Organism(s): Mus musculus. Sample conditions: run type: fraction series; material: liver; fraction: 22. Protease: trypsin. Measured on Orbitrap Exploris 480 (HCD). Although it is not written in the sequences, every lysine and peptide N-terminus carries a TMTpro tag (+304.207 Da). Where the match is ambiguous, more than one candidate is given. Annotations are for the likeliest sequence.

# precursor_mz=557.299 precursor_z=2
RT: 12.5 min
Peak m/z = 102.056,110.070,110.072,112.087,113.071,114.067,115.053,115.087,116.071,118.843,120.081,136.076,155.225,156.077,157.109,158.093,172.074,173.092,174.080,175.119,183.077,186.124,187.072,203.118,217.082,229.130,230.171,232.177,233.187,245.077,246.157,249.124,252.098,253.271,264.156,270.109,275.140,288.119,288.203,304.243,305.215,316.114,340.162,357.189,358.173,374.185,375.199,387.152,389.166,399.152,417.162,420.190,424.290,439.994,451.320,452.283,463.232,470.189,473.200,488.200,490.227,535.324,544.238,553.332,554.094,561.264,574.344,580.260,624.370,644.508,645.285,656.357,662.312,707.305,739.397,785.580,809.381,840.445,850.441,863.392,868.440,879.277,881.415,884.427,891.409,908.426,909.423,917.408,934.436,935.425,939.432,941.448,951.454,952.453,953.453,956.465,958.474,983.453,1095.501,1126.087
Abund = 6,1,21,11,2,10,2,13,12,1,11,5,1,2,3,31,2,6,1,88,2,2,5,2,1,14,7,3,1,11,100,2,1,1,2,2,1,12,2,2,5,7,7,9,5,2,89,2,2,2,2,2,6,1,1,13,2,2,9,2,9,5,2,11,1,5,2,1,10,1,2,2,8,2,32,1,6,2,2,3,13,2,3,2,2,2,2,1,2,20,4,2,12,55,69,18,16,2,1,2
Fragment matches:
102.056,imm E
112.087,imm R-NH3
120.081,imm F
157.109,y1-H2O
158.093,y1-NH3
173.092,int(TA)
175.119,y1
187.072,int(AD)
217.082,int(DE-CO)
229.130,y2-NH3
245.077,int(DE)
246.157,y2
270.109,int(TAD-H2O)
288.119,int(TAD)
305.215,whole tag
316.114,int(ADE)
357.189,y3-H2O
358.173,y3-NH3
375.199,y3
387.152,int(ADEA)
417.162,int(TADE)
424.290,a1
452.283,b1
473.200,y4-NH3
490.227,y4
535.324,b2-H2O
544.238,y5-NH3
553.332,b2
561.264,y5
624.370,b3
645.285,y6-NH3
662.312,y6
739.397,b4
840.445,a5
868.440,b5
Candidate peptides: {"FTADEAR": 0.99}
PTMs: only the fixed ones
Monoisotopic mass: 1112.5787 Da
Intensity explained: 60%
Bond coverage: 6 of 6
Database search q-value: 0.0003
Organism: Mus musculus
Measured neutral mass: 1112.583 Da
Order taken from the database: none